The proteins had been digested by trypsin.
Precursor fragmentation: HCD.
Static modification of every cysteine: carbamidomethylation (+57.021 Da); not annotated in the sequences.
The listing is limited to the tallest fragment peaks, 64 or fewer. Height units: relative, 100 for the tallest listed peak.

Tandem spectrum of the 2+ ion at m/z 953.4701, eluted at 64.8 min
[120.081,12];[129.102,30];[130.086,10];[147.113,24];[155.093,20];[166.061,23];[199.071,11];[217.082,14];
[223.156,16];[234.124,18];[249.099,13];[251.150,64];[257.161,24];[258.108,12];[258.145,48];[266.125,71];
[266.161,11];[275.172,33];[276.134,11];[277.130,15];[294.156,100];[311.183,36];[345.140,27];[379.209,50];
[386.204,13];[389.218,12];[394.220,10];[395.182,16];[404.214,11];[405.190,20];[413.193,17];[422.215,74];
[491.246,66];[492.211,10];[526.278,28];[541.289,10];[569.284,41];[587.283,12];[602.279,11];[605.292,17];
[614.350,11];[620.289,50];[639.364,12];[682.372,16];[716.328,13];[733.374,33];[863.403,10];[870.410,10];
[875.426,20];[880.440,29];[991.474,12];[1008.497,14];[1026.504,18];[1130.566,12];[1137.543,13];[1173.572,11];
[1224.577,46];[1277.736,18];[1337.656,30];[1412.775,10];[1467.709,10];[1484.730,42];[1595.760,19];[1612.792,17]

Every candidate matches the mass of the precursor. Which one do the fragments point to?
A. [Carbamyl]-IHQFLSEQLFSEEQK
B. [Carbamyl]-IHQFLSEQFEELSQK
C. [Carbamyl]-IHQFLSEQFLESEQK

C ([Carbamyl]-IHQFLSEQFLESEQK). Matched b and y ions stand at 17 for A, 19 for B and 21 for C.

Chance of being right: 0.99
Peak assignments: {"imm(F)": 120.08, "a1": 129.10, "y1-NH3": 130.09, "y1": 147.11, "int. SE-H2O": 199.07, "int. SE": 217.08, "y2-H2O": 257.16, "int. EQ": 258.11, "y2-NH3": 258.15, "int. HQ": 266.13, "a2": 266.16, "y2": 275.17, "int. QF": 276.13, "b2": 294.16, "int. SEQ": 345.14, "y3-H2O": 386.20, "int. QFL": 389.22, "a3": 394.22, "y3": 404.21, "b3-NH3": 405.19, "int. HQF": 413.19, "b3": 422.22, "y4": 491.25, "int. SEQF": 492.21, "int. HQFL": 526.28, "a4": 541.29, "b4": 569.28, "b9^2+": 587.28, "y5-H2O": 602.28, "y5": 620.29, "b5": 682.37, "y6": 733.37, "y14^2+": 875.43, "y7": 880.44, "y8-NH3": 991.47, "y8": 1008.50, "b8": 1026.50, "y9": 1137.54, "b9": 1173.57, "y10": 1224.58, "y11": 1337.66, "y12-NH3": 1467.71, "y12": 1484.73, "y13-NH3": 1595.76, "y13": 1612.79}